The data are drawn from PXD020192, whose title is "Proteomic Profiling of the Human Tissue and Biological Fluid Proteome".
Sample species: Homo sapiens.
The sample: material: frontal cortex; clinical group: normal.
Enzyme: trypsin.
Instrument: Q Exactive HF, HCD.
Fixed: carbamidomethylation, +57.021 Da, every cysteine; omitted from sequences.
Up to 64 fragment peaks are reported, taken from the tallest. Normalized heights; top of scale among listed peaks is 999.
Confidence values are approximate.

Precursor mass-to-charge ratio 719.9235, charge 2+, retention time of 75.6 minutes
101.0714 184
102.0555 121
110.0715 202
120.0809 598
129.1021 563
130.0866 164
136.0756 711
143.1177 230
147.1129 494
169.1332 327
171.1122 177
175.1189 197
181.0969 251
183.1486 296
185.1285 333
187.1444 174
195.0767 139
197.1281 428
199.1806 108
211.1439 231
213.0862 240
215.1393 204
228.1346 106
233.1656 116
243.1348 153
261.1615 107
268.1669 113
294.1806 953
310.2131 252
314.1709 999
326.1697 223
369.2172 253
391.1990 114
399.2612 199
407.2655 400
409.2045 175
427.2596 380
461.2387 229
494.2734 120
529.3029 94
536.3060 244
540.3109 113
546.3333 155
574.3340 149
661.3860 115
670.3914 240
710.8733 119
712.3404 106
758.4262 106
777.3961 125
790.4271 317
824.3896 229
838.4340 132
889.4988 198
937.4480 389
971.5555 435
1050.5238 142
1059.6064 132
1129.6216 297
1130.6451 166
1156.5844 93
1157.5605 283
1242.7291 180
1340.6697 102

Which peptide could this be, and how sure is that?
* VPLGTPLCIIVEK, 99%

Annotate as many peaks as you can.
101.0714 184 none
102.0555 121 imm. E
110.0715 202 none
120.0809 598 none
129.1021 563 y1-H2O
130.0866 164 y1-NH3
136.0756 711 none
143.1177 230 none
147.1129 494 y1
169.1332 327 a2
171.1122 177 none
175.1189 197 none
181.0969 251 none
183.1486 296 none
185.1285 333 none
187.1444 174 none
195.0767 139 none
197.1281 428 b2
199.1806 108 none
211.1439 231 none
213.0862 240 none
215.1393 204 none
228.1346 106 none
233.1656 116 none
243.1348 153 none
261.1615 107 none
268.1669 113 none
294.1806 953 none
310.2131 252 b3
314.1709 999 none
326.1697 223 none
369.2172 253 none
391.1990 114 none
399.2612 199 none
407.2655 400 none
409.2045 175 none
427.2596 380 none
461.2387 229 none
494.2734 120 none
529.3029 94 none
536.3060 244 none
540.3109 113 none
546.3333 155 none
574.3340 149 none
661.3860 115 y12-H2O(2+)
670.3914 240 y12(2+)
710.8733 119 none
712.3404 106 none
758.4262 106 none
777.3961 125 none
790.4271 317 none
824.3896 229 none
838.4340 132 b8
889.4988 198 none
937.4480 389 none
971.5555 435 y8
1050.5238 142 none
1059.6064 132 none
1129.6216 297 y10
1130.6451 166 none
1156.5844 93 none
1157.5605 283 none
1242.7291 180 y11
1340.6697 102 none